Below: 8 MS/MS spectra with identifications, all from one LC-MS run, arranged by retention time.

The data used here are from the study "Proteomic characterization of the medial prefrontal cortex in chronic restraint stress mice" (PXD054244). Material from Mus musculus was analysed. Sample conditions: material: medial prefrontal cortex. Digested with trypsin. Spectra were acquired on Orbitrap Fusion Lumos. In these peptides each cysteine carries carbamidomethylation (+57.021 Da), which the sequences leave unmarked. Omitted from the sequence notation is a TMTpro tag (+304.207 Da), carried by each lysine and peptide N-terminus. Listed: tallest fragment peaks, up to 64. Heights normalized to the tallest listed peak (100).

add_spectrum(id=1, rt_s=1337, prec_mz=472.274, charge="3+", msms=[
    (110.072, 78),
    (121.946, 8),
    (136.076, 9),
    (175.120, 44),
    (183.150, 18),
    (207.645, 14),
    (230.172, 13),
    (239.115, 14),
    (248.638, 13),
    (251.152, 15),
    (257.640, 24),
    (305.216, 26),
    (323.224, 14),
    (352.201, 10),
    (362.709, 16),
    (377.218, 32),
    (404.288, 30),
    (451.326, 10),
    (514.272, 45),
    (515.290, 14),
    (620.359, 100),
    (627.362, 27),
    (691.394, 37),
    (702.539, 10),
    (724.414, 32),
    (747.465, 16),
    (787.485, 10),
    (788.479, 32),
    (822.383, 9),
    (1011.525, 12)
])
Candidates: {"VTDAPIHTTR": "confident, 99%"}
Share of listed intensity explained: 76% | Bond coverage: 7 of 9 | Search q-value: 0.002 | Precursor neutral mass: 1413.800 Da
Assigned peaks: 620.36 b3, 110.07 immonium H, 514.27 y4, 175.12 y1, 691.39 b4, 724.41 y6, 377.22 y3, 404.29 b1, 627.36 y5, 305.22 whole tag, 257.64 y4++, 362.71 y6++, 251.15 int. IH, 239.12 int. HT, 248.64 y4-H2O++, 1011.53 y9, 352.20 int. IHT

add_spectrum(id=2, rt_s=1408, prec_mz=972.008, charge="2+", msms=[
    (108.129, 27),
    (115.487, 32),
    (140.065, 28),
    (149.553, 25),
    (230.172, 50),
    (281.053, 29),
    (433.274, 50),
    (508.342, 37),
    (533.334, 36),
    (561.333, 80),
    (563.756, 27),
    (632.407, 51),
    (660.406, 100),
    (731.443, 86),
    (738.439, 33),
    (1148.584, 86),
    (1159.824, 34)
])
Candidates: {"QQVAPM(+15.99)DDETGK": "confident, 99%"}
Share of listed intensity explained: 69% | Bond coverage: 6 of 11 | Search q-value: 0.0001 | Precursor neutral mass: 1942.001 Da
Assigned peaks: 660.41 b3, 1148.58 y8-CH4SO, 731.44 b4, 561.33 b2, 632.41 a3, 433.27 b1, 508.34 y2, 533.33 a2, 738.44 y4

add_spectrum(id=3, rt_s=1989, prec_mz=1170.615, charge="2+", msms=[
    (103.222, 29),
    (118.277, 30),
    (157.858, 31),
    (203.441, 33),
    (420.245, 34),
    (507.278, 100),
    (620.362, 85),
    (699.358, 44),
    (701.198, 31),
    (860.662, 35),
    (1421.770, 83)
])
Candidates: {"DSLPSDSPPITVQPQANNR": "probable, 90%"}
Share of listed intensity explained: 65% | Bond coverage: 5 of 18 | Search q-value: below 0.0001 | Precursor neutral mass: 2339.215 Da
Assigned peaks: 507.28 b2, 620.36 b3, 1421.77 y13, 699.36 y6, 420.25 b1

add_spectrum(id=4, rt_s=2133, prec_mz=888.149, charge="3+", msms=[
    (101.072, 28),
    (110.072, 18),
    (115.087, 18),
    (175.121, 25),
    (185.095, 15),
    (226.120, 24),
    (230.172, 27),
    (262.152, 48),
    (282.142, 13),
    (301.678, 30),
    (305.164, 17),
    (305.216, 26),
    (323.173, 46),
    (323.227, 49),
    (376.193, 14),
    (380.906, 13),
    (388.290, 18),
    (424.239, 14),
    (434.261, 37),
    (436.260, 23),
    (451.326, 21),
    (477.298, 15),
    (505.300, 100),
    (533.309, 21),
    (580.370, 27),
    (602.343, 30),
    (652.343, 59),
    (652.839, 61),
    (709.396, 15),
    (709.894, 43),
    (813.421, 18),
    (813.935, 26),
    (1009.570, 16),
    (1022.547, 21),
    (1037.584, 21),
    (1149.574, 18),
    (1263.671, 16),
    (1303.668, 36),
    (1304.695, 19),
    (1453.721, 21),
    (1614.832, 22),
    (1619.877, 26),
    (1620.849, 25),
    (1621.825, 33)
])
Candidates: {"EAPPPLQPPQPPSPTEDEK": "probable, 90%"}
Share of listed intensity explained: 44% | Bond coverage: 8 of 18 | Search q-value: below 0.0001 | Precursor neutral mass: 2661.425 Da
Assigned peaks: 505.30 b2, 652.34 y9++, 323.17 int. QPP, 434.26 b1, 1303.67 y9, 602.34 b3, 101.07 immonium Q, 580.37 y2, 305.22 whole tag, 436.26 int. PPLQ, 1022.55 y6, 451.33 y1, 1037.58 b7, 533.31 int. PPPLQ, 813.42 y12++, 477.30 a2

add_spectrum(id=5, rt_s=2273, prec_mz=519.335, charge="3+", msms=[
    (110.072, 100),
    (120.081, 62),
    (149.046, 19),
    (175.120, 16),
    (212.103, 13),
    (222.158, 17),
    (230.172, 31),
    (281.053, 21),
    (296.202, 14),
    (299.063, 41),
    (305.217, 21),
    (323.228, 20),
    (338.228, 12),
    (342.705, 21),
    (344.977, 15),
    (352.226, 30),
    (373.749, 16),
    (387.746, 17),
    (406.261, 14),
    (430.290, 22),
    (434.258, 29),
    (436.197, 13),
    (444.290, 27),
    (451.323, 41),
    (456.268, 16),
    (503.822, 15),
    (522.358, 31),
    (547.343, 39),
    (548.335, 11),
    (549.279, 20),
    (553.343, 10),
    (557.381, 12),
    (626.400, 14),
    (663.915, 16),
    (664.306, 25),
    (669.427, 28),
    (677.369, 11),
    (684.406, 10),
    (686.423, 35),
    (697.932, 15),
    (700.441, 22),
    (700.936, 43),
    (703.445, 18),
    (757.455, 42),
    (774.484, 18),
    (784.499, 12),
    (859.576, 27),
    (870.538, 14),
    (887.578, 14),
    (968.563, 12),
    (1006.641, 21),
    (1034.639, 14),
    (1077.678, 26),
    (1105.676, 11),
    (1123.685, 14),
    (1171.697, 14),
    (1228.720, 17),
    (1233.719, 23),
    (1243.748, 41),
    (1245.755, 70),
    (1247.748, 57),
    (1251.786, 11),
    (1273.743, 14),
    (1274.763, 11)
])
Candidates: {"RIEAIFAK": "confident, 99%"}
Share of listed intensity explained: 34% | Bond coverage: 5 of 7 | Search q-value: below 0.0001 | Precursor neutral mass: 1554.983 Da
Assigned peaks: 120.08 immonium F, 757.46 b4-NH3, 451.32 y1, 686.42 b3-NH3, 522.36 y2, 352.23 b3++, 669.43 y3, 444.29 b5++, 859.58 a5, 1077.68 y7-H2O, 1006.64 a6, 305.22 whole tag, 703.45 b3, 774.48 b4, 387.75 b4++, 870.54 b5-NH3, 887.58 b5, 1034.64 b6, 557.38 b2-NH3, 1105.68 b7, 553.34 b7++

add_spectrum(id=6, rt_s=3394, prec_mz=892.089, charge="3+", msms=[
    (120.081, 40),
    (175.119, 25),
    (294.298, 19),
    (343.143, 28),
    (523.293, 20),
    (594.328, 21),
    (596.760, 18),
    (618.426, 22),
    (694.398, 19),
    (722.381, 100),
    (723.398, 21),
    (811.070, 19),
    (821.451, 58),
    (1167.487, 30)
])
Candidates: {"MSAQVPMNMTITGCMMTFYR": "probable, 90%"}
Share of listed intensity explained: 66% | Bond coverage: 5 of 19 | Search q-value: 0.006 | Precursor neutral mass: 2673.245 Da
Assigned peaks: 722.38 b4, 821.45 b5, 120.08 immonium F, 343.14 int. PMN, 175.12 y1, 594.33 b3, 523.29 b2

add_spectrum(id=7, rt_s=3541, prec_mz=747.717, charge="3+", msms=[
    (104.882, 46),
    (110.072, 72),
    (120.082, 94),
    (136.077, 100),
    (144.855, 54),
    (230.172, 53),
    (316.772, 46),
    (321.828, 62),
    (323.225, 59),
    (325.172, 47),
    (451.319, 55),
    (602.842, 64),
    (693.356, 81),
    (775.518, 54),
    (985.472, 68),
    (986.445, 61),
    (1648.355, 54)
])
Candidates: {"DCLYEVFDDLESK": "probable, 90%"}
Share of listed intensity explained: 37% | Bond coverage: 3 of 12 | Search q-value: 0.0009 | Precursor neutral mass: 2240.129 Da
Assigned peaks: 136.08 immonium Y, 120.08 immonium F, 693.36 b3, 985.47 b5, 451.32 y1

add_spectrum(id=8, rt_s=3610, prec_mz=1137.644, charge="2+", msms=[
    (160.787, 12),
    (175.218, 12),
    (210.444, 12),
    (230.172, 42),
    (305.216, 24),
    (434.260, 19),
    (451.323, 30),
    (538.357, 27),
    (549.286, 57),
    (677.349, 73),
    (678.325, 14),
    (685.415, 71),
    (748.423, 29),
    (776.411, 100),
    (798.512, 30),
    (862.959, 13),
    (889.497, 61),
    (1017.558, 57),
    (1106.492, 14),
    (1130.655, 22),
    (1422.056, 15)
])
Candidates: {"EDQVIQLMNTIFSK": "confident, 99%"}
Share of listed intensity explained: 82% | Bond coverage: 11 of 13 | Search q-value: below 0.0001 | Precursor neutral mass: 2273.273 Da
Assigned peaks: 776.41 b4, 677.35 b3, 685.42 y3, 889.50 b5, 549.29 b2, 1017.56 b6, 798.51 y4, 451.32 y1, 748.42 a4, 538.36 y2, 305.22 whole tag, 1130.66 b7, 434.26 b1